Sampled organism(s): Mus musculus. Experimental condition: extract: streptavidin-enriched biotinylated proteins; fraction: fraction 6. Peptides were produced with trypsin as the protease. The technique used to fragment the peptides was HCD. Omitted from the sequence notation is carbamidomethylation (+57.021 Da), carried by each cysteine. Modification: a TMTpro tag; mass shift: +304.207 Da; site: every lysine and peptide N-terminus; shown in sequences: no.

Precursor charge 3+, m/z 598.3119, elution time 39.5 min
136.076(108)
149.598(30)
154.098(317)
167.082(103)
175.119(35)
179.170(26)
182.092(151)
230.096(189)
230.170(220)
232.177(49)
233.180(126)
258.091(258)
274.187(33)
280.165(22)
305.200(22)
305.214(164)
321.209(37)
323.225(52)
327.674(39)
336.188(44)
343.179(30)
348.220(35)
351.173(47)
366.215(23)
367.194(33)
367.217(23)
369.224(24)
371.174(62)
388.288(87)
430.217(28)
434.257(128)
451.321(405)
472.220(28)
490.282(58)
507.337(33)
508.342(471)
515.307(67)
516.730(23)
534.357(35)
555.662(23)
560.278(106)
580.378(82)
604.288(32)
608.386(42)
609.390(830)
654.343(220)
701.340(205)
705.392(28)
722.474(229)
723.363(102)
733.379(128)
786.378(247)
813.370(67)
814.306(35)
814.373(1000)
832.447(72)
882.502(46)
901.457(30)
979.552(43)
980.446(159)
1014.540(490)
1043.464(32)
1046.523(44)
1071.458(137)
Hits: {"EYGCPCITGK": "99%"}
Modified residues: only the fixed ones
Calculated monoisotopic mass: 1791.9145 Da
Precursor mass error: -0.3 ppm
Matched intensity: 58%
Taxon: Mus musculus
Order not shown by the fragments: Y2-G3
Peak assignments:
imm. Y 136.076
int. CP-CO 230.096
int. CP 258.091
y3^2+ 305.200
cleaved tag 305.214
int. PCI 371.174
b1 434.257
y1 451.321
int. PCIT 472.220
y6^2+ 490.282
y2 508.342
y3 609.390
b3 654.343
y4 722.474
a4 786.378
b4 814.373
y5 882.502
y6 979.552
a6 1043.464
b6 1071.458